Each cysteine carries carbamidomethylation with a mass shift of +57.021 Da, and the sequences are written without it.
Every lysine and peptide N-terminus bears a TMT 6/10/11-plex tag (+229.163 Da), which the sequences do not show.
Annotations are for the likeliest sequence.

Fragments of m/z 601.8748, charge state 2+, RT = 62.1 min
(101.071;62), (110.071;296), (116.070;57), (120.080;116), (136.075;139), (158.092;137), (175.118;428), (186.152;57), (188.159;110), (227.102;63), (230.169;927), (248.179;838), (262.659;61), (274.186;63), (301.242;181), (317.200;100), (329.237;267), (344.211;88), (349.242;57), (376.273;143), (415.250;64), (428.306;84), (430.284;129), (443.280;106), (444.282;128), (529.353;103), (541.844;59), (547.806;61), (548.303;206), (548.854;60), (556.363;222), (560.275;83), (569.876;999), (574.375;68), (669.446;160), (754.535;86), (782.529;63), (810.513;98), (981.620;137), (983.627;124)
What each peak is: 175.118 [y1 +R] | 274.186 [y2 +V] | 329.237 [b1 +V] | 428.306 [b2 +V] | 556.363 [b3 +Q] | 669.446 [b4 +I] | 782.529 [b5 +I] | 158.092 [y1-NH3] | 810.513 [y7-CH4SO] | 301.242 [a1] | 754.535 [a5] | 569.876 [precursor-CH4SO^2+] | 101.071 [immonium Q] | 230.169 [tag ion]
Top candidate: VVQIIM[Oxidation]VR (prob. 0.99)
Modified residues: oxidation on M6; Molecular formula: C51[13C]4H100N13[15N]O13S; Calculated monoisotopic mass: 1201.7420 Da; Intensity explained: 52%

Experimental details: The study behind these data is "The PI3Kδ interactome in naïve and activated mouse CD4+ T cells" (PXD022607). Sample species: Mus musculus. Conditions of this sample: material: CD4+ T cell blasts; extract: streptavidin affinity purification; mixed: p110δ-AviTag vs control pull-down, unstimulated vs TCR-stimulated. The enzyme used for digestion was trypsin. Acquired on Q Exactive Plus with HCD.